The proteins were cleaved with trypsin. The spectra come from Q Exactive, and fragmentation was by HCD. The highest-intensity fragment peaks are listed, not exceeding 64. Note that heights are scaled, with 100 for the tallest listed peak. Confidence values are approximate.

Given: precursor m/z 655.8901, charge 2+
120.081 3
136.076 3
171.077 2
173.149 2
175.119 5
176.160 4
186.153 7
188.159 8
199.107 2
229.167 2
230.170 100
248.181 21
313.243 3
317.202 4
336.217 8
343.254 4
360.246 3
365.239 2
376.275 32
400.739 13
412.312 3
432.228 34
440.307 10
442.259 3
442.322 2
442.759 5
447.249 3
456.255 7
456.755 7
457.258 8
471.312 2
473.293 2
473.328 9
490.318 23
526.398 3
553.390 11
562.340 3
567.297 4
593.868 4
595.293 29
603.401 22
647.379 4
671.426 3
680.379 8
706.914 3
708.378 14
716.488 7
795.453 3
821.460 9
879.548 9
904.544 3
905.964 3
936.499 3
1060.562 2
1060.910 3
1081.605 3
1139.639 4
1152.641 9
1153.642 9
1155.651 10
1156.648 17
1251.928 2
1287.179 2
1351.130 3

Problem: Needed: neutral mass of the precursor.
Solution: 1309.766 Da, found by subtracting 1.00728 from the m/z and multiplying the difference by 2.

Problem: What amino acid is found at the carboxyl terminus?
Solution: Residue: lysine (K).

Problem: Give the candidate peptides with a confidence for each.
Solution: (tmt)-SDYILNK(tmt)
Conf.: 0.99
Other contenders: none found

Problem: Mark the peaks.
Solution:
  136.08 Y immonium
  230.17 tag ion
  317.20 b1+
  376.28 y1+
  432.23 b2+
  473.29 y2-NH3+
  490.32 y2+
  567.30 a3+
  595.29 b3+
  603.40 y3+
  647.38 precursor-NH3++
  680.38 a4+
  708.38 b4+
  716.49 y4+
  821.46 b5+
  879.55 y5+

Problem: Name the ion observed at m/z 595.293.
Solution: The ion observed at m/z 595.293 is b3+. It represents the first 3 residues (SDY), charge 1+.

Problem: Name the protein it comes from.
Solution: Ubiquitin-protein ligase E3A (UBE3A, Q05086), residues 718 to 724.

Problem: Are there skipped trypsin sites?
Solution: It has none.

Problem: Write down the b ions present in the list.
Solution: b1, b2, b3, b4 and b5.